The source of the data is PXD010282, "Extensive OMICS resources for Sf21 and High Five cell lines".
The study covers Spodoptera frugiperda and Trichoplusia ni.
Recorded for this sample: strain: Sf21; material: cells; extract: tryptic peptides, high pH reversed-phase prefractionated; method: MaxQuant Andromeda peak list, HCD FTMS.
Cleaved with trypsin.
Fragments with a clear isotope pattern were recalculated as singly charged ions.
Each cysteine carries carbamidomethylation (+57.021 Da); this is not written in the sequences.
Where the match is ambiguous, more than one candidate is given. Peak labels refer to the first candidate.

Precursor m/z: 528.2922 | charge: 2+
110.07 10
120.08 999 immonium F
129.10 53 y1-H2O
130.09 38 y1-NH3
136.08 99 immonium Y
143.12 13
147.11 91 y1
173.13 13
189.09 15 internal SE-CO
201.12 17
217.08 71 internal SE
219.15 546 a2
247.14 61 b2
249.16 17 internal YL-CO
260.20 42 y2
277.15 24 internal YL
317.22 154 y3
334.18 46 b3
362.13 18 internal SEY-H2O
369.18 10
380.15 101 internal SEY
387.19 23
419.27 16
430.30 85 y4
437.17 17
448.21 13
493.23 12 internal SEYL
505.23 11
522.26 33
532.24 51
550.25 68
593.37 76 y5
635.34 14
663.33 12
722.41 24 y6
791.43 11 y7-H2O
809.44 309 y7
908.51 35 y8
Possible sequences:
1. FVSEYLGIK [almost certain]
Calculated monoisotopic mass: 1054.5699 Da | Precursor mass error: -0.0 ppm | Intensity explained: 90% | Organism: Spodoptera frugiperda | Observed mass: 1054.570 Da | Order taken from the database: none